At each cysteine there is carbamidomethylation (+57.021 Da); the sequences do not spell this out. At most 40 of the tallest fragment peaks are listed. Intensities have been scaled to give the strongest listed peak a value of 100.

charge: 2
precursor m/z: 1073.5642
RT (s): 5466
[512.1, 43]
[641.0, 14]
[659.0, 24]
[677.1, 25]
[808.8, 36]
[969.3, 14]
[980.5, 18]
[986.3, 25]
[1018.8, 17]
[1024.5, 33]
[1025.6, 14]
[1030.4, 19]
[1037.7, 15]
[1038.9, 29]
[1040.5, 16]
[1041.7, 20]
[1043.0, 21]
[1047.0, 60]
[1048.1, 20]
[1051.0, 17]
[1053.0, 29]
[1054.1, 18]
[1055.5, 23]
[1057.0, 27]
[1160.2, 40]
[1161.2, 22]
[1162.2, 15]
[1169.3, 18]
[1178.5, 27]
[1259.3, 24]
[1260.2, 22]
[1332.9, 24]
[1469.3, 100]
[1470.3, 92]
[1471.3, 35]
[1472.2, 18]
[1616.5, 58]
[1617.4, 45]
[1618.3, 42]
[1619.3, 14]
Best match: DTISIFPLVLDEEDVEAIK, good, 90%
Chemical formula: C97H156N20O34; Monoisotopic mass: 2145.1093 Da; Precursor mass error: +2.1 ppm; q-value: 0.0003
Fragment assignments:
* 1469.3 = y13+
* 1470.3 = y13+ 13C
* 1047.0 = y9+
* 1616.5 = y14+
* 1617.4 = y14+ 13C
* 512.1 = b5-H2O+
* 1160.2 = y10+
* 808.8 = y14++
* 677.1 = b6+
* 986.3 = b9+
* 659.0 = b6-H2O+
* 1259.3 = y11+
* 1161.2 = y10+ 13C
* 1260.2 = y11+ 13C
* 1048.1 = y9+ 13C

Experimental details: The protease used was trypsin. The data were collected using CID fragmentation. The fragment scans are low resolution (about ±0.5 m/z).